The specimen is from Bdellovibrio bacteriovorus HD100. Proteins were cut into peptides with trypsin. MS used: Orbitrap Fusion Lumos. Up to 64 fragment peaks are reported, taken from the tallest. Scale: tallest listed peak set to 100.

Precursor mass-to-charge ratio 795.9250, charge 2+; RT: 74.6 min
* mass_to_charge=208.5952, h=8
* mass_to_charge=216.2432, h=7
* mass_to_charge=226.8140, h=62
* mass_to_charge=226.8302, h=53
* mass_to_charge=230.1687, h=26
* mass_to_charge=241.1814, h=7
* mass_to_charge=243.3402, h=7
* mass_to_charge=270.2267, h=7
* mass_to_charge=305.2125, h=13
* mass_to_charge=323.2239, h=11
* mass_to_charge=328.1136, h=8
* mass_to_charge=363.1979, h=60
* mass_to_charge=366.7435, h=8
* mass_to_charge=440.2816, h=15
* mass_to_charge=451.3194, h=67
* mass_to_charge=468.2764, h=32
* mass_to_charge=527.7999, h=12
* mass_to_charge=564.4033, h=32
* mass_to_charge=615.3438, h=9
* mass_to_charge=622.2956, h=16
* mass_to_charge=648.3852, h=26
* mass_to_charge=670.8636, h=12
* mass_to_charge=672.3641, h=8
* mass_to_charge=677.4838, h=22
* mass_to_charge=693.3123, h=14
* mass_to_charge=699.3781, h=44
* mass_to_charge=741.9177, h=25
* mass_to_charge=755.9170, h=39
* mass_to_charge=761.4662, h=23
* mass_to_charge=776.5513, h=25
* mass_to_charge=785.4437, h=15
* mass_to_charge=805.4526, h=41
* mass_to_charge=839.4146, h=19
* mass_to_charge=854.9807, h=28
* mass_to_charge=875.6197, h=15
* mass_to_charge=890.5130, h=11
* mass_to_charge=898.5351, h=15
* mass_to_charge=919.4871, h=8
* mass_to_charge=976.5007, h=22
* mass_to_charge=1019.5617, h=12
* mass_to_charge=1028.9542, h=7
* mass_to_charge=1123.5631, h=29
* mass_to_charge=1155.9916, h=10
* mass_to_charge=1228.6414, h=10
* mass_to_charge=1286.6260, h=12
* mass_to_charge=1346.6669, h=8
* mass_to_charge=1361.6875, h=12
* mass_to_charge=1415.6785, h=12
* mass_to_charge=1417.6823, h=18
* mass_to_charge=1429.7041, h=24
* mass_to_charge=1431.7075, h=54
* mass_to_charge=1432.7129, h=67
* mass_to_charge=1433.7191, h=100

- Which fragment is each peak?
  y3 at 363.1979, y6 at 693.3123, y8 at 919.4871, y9 at 976.5007, y10 at 1123.5631, b1 at 468.2764, b2 at 615.3438, b3 at 672.3641, b4 at 785.4437, b5 at 898.5351, b8 at 1228.6414, a1 at 440.2816, cleaved tag at 305.2125

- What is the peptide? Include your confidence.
  1. (+304.21)-YFGLLSQDSTR (almost certain, 99%)

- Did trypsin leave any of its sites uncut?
  No.

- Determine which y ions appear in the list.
  y3, y6, y8, y9 and y10.